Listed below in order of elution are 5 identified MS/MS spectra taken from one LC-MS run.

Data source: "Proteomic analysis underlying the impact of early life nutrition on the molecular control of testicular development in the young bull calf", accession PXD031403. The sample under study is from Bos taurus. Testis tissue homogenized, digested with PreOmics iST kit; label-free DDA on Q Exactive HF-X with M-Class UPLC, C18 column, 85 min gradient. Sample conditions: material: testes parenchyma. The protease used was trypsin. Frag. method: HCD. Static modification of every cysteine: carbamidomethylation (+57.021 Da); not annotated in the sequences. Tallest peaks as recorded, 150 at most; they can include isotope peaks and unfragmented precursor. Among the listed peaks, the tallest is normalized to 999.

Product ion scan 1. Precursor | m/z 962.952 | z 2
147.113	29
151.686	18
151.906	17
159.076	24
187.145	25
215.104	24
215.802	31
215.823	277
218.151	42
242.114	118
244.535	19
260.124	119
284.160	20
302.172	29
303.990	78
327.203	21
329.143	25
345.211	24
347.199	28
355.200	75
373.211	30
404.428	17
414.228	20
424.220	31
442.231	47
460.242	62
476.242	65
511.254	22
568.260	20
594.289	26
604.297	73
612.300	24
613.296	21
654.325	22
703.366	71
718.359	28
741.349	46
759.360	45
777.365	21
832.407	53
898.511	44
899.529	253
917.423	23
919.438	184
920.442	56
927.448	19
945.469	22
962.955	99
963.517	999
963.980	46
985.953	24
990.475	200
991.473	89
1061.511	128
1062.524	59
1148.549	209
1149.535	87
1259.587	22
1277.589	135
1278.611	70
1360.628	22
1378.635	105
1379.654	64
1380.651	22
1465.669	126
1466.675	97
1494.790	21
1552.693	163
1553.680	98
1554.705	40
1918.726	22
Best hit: SATLSSTESAASEVQEEAK 99%
Mods: none | Calculated monoisotopic mass: 1923.8909 Da | Measured neutral mass: 1923.889 Da | Stretches of unproven order: S1-A2
Identified fragments: y1 = 147.113 | b2 = 159.076 | y2 = 218.151 | b3-H2O = 242.114 | b3 = 260.124 | int. TLS-H2O = 284.160 | int. TLS = 302.172 | y3 = 347.199 | b4-H2O = 355.200 | b4 = 373.211 | b5-H2O = 442.231 | b5 = 460.242 | y4 = 476.242 | y5 = 604.297 | y6 = 703.366 | b8-H2O = 759.360 | b8 = 777.365 | y7 = 832.407 | b10-H2O = 917.423 | y8 = 919.438 | y8 13C = 920.442 | precursor 2+ = 962.955 | y9 = 990.475 | y9 13C = 991.473 | y10 = 1061.511 | y10 13C = 1062.524 | y11 = 1148.549 | y12-H2O = 1259.587 | y12 = 1277.589 | y13-H2O = 1360.628 | y13 = 1378.635 | y14 = 1465.669 | y14 13C = 1466.675 | y15 = 1552.693

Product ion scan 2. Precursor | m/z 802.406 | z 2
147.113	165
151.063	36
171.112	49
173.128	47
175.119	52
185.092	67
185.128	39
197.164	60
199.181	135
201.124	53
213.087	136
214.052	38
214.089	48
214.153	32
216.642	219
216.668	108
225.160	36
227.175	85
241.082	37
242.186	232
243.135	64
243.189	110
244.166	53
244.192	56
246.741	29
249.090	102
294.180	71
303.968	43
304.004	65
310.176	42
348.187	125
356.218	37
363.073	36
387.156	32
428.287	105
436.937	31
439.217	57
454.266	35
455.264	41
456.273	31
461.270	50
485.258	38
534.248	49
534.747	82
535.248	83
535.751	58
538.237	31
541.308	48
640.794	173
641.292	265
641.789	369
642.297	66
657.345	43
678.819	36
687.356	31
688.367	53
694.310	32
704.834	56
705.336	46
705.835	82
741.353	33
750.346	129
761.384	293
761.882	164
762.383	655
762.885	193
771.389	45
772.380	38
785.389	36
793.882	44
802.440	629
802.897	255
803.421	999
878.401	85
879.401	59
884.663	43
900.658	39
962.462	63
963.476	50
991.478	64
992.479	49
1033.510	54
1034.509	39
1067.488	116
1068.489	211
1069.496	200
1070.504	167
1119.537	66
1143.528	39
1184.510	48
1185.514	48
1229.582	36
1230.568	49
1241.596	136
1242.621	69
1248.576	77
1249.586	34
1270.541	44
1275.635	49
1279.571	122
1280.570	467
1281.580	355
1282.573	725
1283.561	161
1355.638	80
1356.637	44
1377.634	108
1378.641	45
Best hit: LLEEQLQCEISNK 99%
Mods: only the fixed ones | Calculated monoisotopic mass: 1602.7923 Da | Measured neutral mass: 1602.797 Da | Stretches of unproven order: C8-E9, S11-N12
Identified fragments: y1 = 147.113 | a2 = 199.181 | b2 = 227.175 | y3 = 348.187 | b3 = 356.218 | y4 = 461.270 | b4 = 485.258 | y6 = 750.346 | precursor-NH3 2+ = 793.882 | y7 = 878.401 | y7 13C = 879.401 | y8 = 991.478 | y8 13C = 992.479 | y9 = 1119.537 | b9 = 1143.528 | y10-H2O = 1230.568 | y10 = 1248.576 | y10 13C = 1249.586 | y11 = 1377.634 | y11 13C = 1378.641

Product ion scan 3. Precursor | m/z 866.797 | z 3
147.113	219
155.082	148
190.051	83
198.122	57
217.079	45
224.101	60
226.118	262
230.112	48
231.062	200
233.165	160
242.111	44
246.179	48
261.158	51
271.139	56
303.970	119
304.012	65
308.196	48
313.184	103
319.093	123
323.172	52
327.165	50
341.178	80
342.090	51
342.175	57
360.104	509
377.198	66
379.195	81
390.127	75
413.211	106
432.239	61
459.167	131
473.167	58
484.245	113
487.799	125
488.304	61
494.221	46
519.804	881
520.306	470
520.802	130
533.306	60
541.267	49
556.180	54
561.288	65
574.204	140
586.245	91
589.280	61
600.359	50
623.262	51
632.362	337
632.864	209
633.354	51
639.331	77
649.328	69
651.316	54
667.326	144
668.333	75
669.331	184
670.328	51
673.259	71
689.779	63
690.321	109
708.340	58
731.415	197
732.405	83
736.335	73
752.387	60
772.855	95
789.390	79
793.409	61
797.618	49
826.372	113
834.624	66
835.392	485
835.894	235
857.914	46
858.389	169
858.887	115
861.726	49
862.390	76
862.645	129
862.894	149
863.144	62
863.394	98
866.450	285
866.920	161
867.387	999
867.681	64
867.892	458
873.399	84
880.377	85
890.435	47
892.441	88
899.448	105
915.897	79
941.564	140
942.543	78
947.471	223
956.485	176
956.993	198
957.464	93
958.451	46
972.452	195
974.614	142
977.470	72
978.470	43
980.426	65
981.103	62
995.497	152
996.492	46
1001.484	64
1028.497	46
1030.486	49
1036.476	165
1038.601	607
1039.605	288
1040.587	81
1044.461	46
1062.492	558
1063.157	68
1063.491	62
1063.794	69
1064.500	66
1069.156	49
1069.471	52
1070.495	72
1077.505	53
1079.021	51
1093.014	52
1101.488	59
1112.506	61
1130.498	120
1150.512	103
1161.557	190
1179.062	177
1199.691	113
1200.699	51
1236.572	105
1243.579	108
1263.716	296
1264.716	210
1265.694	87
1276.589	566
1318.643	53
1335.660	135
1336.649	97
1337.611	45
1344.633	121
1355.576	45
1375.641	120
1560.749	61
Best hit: GAAAAAAGQPGTAPSGVPGAPPLPGM(+15.99)AIVK 90%
Mods: oxidation on M26 | Calculated monoisotopic mass: 2597.3636 Da | Measured neutral mass: 2597.369 Da | Stretches of unproven order: G1-A4, P10-A13, P14-G16, P18-A20, P22-L23, P24-I28
Identified fragments: y1 = 147.113 | int. PSG-H2O = 224.101 | int. PGA = 226.118 | int. GTA = 230.112 | int. PSG = 242.111 | y2 = 246.179 | b4 = 271.139 | int. PPL = 308.196 | int. PGAP = 323.172 | int. PGTA = 327.165 | b5 = 342.175 | b6 = 413.211 | b7 = 484.245 | y10 2+ = 519.804 | y10 2+ 13C = 520.306 | int. PGAPPL = 533.306 | b8 = 541.267 | y13-CH4SO 2+ = 600.359 | y13 2+ = 632.362 | y13 2+ 13C = 632.864 | b9-H2O = 651.316 | b9 = 669.331 | b9 13C = 670.328 | y7 = 731.415 | y9 = 941.564 | b13-H2O = 977.470 | b13-H2O 13C = 978.470 | b13 = 995.497 | b13 13C = 996.492 | y10 = 1038.601 | y10 13C = 1039.605 | b15-H2O = 1161.557 | b16 = 1236.572 | y13 = 1263.716 | y13 13C = 1264.716 | b17-NH3 = 1318.643 | b17 = 1335.660 | b20 = 1560.749

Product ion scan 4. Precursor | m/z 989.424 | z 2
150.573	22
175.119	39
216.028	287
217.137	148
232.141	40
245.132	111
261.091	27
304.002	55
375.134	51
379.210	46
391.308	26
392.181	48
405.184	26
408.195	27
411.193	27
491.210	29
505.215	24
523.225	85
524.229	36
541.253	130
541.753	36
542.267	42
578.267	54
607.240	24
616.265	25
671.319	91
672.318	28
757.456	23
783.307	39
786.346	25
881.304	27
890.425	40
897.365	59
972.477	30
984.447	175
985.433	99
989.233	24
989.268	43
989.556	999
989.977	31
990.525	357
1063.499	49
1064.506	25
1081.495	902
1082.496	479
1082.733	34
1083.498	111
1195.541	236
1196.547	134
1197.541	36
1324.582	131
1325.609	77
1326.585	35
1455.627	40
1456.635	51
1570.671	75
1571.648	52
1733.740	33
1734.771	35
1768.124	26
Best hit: MLYDMENPPTDEYFGR 99%
Mods: none | Calculated monoisotopic mass: 1976.8285 Da | Measured neutral mass: 1976.833 Da | Stretches of unproven order: M1-L2, P9-T10
Identified fragments: y1 = 175.119 | a2 = 217.137 | y2 = 232.141 | b2 = 245.132 | int. ME = 261.091 | int. MEN = 375.134 | y3 = 379.210 | int. LYD = 392.181 | b3 = 408.195 | b4-H2O = 505.215 | b4 = 523.225 | b4 13C = 524.229 | y9 2+ = 541.253 | y9 2+ 13C = 541.753 | y4 = 542.267 | y5 = 671.319 | y5 13C = 672.318 | b6 = 783.307 | y6 = 786.346 | y8 = 984.447 | y9-H2O = 1063.499 | y9-H2O 13C = 1064.506 | y9 = 1081.495 | y9 13C = 1082.496 | y9 13C2 = 1083.498 | y10 = 1195.541 | y10 13C = 1196.547 | y10 13C2 = 1197.541 | y11 = 1324.582 | y12 = 1455.627 | y12 13C = 1456.635

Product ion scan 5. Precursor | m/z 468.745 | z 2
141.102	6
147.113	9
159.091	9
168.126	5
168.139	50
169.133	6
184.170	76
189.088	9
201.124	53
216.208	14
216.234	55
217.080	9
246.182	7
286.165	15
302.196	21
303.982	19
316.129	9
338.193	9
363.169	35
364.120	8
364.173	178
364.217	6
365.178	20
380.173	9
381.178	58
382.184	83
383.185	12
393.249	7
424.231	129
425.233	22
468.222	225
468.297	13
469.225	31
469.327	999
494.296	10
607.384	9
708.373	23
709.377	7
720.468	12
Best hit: DIWEFVK 90%
Mods: none | Calculated monoisotopic mass: 935.4753 Da | Measured neutral mass: 935.475 Da | Stretches of unproven order: D1-I2, W3-E4
Identified fragments: y1 = 147.113 | imm W = 159.091 | a2 = 201.124 | y2 = 246.182 | y3 = 393.249 | y5 = 708.373 | y5 13C = 709.377